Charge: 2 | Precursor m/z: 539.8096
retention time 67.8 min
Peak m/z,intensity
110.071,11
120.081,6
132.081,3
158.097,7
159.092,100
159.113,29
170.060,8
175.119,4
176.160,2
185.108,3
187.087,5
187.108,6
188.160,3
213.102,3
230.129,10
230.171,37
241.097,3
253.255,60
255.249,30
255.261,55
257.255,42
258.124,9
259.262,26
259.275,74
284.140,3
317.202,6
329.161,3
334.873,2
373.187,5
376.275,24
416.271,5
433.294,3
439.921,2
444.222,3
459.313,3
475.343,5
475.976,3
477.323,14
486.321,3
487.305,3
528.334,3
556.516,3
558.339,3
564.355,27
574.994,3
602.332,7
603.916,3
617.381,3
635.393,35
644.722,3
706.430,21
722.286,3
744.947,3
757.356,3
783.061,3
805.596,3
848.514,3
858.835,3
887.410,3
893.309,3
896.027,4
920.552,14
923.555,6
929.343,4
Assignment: SVWAASTK[+229.1629]
Certainty: secure
Share of listed intensity explained: 39%; Bonds covered: 6 of 7; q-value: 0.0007; Precursor neutral mass: 1077.605 Da
Peak identities:
* 376.275 = y1
* 477.323 = y2
* 564.355 = y3
* 635.393 = y4
* 706.430 = y5
* 187.108 = b2
* 373.187 = b3
* 444.222 = b4
* 459.313 = y2-H2O
* 617.381 = y4-H2O
* 159.113 = a2
* 329.161 = int(WAA)
* 159.092 = imm W
* 230.171 = tag ion

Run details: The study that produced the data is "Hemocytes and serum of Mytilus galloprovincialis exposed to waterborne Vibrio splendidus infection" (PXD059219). Species of origin: Mytilus galloprovincialis. Sample details: run type: fraction series; material: hemocytes; tmt mix: 5 control and 5 Vibrio splendidus infected pools; fraction: high pH fraction 5. Digestion enzyme: trypsin. The mass spectrometer was LTQ Orbitrap Elite.